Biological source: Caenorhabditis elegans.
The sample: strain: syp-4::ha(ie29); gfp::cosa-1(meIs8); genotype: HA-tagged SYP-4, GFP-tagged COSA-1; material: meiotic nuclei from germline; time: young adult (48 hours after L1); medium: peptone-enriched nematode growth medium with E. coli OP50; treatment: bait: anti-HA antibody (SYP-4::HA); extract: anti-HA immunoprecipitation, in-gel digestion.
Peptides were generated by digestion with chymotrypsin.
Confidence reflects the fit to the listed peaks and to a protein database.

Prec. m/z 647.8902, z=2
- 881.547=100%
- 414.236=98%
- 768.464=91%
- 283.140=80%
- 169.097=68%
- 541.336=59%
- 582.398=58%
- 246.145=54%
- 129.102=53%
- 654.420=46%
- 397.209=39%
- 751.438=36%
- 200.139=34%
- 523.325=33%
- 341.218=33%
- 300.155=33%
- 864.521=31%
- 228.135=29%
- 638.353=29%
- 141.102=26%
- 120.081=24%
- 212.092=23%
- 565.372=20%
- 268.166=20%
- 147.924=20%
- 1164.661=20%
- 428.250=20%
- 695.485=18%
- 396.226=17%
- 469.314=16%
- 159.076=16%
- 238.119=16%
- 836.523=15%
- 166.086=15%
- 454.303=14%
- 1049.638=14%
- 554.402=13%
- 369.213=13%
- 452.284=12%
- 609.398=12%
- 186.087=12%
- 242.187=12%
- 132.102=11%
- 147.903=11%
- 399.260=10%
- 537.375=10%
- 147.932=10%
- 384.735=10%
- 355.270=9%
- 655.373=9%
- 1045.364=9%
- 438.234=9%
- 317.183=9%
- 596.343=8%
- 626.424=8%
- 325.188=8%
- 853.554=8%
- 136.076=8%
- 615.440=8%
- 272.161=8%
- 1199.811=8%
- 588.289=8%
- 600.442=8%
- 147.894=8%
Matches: {"DAIKIINLPANL": "firm, 99%"}
Modifications: none | Formula: C59H103N15O17 | Calculated mass: 1293.7656 Da | Mass error: +0.2 ppm | Matched intensity: 66% | Bonds covered: 9 of 11 | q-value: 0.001 | Residues whose order the peaks leave open: D1-I3
Peak annotations: 132.102 y1, 141.102 internal PA-CO, 159.076 a2, 169.097 internal PA, 186.087 internal AN, 228.135 y2-H2O, 242.187 internal IK, 246.145 y2, 272.161 a3, 283.140 internal PAN, 300.155 b3, 317.183 y3, 325.188 internal NLP, 341.218 internal IIN, 355.270 internal IKI, 384.735 b7^2, 396.226 y4-H2O, 397.209 y4-NH3, 414.236 y4, 428.250 b4, 454.303 internal IINL, 469.314 internal KIIN, 523.325 b5-H2O, 541.336 b5, 626.424 a6, 654.420 b6, 751.438 b7-NH3, 768.464 b7, 853.554 a8, 864.521 b8-NH3, 881.547 b8, 1049.638 b10